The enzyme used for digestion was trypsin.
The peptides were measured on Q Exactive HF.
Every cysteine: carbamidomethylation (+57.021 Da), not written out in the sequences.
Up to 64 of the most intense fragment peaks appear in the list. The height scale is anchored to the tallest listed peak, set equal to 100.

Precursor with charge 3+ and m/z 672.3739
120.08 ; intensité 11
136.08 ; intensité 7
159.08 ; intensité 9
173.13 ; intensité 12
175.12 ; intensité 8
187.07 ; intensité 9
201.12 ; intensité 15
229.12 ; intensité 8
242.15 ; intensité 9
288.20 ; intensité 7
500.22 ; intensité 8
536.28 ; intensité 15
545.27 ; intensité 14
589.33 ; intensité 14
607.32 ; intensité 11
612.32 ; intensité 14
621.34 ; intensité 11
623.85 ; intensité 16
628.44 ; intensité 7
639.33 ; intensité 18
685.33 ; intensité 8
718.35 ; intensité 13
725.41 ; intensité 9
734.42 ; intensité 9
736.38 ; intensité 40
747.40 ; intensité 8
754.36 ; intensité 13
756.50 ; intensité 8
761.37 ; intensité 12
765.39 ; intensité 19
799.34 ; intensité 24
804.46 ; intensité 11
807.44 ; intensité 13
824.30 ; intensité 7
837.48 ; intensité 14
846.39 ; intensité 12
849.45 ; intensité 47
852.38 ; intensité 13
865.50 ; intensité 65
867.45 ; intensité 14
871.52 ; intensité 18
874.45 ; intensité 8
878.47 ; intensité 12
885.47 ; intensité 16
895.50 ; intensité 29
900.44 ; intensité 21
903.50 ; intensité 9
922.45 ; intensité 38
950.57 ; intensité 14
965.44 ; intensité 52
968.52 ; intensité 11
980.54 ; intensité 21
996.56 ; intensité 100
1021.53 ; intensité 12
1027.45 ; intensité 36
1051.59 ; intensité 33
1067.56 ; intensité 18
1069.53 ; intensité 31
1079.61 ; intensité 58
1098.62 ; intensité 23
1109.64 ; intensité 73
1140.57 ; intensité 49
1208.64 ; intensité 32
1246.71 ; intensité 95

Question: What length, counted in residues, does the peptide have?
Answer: The peptide is 19 residues long.

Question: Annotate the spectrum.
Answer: y1 +R = 175.12 | y5 = 612.32 | y6 +L = 725.41 | y8 +GL = 895.50 | y9 +T = 996.56 | y10 +L = 1109.64 | y11 +H = 1246.71 | y11++ = 623.85 | y16++ = 865.50 | b2 +GE = 187.07 | b12++ = 589.33 | y8-NH3 = 878.47 | internal-PSSLVH = 621.34

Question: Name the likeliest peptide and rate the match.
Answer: GEVPSSLVHLTGLLNVSHR
Confidence: 99%
Other possibilities: none close